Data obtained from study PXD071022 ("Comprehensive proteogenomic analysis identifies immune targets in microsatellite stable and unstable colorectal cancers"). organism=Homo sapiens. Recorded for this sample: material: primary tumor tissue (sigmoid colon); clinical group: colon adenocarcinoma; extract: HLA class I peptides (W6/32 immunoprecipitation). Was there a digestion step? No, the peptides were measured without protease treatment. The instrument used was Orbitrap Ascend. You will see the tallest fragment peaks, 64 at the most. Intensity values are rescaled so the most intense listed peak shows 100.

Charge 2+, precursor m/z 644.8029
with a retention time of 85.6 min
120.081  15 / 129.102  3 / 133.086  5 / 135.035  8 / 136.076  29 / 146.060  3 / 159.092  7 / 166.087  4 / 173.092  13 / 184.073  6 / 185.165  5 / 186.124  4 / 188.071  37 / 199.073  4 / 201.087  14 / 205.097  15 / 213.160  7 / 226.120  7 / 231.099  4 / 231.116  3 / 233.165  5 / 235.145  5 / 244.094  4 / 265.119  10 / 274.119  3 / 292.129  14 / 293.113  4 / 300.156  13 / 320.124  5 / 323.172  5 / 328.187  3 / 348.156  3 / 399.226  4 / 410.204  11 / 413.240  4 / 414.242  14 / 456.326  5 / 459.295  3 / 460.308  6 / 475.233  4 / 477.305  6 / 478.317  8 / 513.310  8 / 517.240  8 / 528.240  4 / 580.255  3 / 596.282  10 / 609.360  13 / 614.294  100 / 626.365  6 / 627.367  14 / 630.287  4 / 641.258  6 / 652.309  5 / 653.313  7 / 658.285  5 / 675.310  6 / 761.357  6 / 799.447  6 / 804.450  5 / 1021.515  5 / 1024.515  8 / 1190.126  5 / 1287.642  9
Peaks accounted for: 120.081 Imm-F | 159.092 Imm-W | 173.092 a2 | 201.087 b2 | 205.097 y1 | 226.120 int. PQ | 274.119 y2-H2O | 292.129 y2 | 300.156 b3 | 323.172 int. PPQ | 410.204 int. PPQS | 475.233 int. VNNF | 517.240 y4 | 528.240 b5 | 596.282 y5-H2O | 614.294 y5 | 658.285 b6-NH3 | 675.310 b6 | 761.357 y6
Suggested sequence: AEVNNFPPQSW (prob. 0.99)
Theoretical neutral mass: 1287.5884 Da; Precursor error: +2.2 ppm; Backbone bonds with an ion: 7 of 10; Taxon: Homo sapiens; Neutral mass: 1287.591 Da